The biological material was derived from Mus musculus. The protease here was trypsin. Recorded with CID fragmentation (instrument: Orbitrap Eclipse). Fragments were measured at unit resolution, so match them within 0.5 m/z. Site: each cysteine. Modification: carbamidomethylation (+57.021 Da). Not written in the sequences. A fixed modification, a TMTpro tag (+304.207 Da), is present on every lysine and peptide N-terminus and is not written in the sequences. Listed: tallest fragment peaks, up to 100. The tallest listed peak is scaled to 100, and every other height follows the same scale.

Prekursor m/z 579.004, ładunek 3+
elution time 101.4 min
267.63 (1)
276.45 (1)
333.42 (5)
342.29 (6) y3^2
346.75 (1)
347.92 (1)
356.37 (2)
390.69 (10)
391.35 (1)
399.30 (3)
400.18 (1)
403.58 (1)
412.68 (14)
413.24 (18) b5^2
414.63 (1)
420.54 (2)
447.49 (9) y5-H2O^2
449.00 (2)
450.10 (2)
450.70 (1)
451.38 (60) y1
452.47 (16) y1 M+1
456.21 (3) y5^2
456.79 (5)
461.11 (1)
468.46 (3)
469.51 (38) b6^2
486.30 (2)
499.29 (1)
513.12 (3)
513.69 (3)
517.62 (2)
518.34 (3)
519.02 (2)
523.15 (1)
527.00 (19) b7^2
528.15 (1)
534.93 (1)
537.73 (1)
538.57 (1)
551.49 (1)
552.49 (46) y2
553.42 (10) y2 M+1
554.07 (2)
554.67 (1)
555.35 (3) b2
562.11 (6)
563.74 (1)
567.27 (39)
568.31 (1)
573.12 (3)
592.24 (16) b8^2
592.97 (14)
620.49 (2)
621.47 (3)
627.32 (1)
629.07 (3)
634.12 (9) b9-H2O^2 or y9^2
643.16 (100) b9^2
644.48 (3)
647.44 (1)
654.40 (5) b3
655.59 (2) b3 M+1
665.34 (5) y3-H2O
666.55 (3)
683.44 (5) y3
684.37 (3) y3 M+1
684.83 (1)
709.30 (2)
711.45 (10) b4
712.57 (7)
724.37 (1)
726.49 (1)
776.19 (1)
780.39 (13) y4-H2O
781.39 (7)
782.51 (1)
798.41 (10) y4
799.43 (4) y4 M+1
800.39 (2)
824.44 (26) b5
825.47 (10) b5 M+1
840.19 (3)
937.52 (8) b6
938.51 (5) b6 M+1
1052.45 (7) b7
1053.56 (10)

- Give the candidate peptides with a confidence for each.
  - YSVGLLDMTK	very strong

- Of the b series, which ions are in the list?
  b2, b3, b4, b5, b6, b7, b8 and b9.